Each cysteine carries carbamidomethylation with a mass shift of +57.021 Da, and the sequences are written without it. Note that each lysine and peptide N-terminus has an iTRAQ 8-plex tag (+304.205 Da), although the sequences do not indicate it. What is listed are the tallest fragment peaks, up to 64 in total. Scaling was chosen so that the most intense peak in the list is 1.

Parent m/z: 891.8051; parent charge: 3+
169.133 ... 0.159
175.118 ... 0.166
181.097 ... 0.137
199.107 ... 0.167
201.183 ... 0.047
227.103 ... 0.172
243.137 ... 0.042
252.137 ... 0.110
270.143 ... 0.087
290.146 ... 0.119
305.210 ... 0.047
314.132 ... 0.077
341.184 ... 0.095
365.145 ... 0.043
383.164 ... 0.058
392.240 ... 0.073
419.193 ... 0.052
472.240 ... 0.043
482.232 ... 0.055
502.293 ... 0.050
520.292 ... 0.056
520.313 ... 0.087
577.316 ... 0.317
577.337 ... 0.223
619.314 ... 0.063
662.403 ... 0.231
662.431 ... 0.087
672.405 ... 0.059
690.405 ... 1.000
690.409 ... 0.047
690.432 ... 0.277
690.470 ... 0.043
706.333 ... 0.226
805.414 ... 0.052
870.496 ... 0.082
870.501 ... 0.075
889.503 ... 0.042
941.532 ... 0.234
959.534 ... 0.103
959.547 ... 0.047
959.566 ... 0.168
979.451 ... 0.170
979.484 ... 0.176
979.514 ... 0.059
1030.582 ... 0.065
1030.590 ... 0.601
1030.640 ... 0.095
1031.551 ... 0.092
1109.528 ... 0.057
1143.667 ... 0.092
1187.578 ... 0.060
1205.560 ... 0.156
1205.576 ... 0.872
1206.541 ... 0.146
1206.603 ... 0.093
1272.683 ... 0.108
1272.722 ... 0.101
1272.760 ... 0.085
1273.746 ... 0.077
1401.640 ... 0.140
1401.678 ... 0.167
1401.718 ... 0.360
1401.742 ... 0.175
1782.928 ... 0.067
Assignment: SQGLPTAAIEPVPESSVSTVEDR (high, 99%)
Modified residues: only the fixed ones; Elemental formula: C107[13C]7H189N30[15N]O42; Theoretical neutral mass: 2672.3812 Da; Share of listed intensity explained: 29%; Bonds covered: 16 of 22; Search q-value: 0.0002; Order not fixed by the main ion series: P5-A7, P11-V12, P13-E14, T19-V20
Ions assigned: {"175.118": "y1", "290.146": "y2", "419.193": "y3", "619.314": "y5", "706.333": "y6", "805.414": "y7", "979.484": "y9", "1205.560": "y11", "1401.678": "y13", "392.240": "b1", "520.313": "b2", "577.316": "b3", "690.409": "b4", "959.547": "b7", "1030.582": "b8", "1143.667": "b9", "1272.722": "b10", "502.293": "b2-H2O", "672.405": "b4-H2O", "870.501": "b6-H2O", "941.532": "b7-H2O", "270.143": "internal PTA", "314.132": "internal PES", "341.184": "internal PTAA", "305.210": "cleaved tag"}

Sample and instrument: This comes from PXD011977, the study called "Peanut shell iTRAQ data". Species of origin: Arachis hypogaea. Recorded for this sample: run type: fraction series; material: shell; extract: high-pH reversed-phase peptide fraction; itraq channels: mixed treatment conditions. Digested with trypsin. The mass spectrometer used for acquisition was TripleTOF 5600.